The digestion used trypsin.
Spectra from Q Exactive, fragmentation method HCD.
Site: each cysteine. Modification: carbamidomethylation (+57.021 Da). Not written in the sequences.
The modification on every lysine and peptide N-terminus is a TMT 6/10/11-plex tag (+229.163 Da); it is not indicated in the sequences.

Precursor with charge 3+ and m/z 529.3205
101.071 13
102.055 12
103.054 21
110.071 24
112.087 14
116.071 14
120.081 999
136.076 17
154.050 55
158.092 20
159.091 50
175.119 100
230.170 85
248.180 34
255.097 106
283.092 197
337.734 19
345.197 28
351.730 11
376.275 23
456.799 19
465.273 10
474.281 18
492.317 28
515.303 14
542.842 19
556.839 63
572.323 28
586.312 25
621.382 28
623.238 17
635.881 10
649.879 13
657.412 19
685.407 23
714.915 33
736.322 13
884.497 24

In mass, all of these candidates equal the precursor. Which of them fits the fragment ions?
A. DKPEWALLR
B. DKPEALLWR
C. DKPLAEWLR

Select C (DKPLAEWLR).

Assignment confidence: near certain
Ions assigned: 175.119 y1; 230.170 tag ion; 556.839 b6++; 159.091 Imm-W; 345.197 b1; 492.317 b5++; 621.382 y8++; 884.497 y7; 158.092 y1-NH3; 456.799 b4++; 474.281 y3; 112.087 Imm-R-NH3; 649.879 b7++; 102.055 Imm-E; 351.730 b2++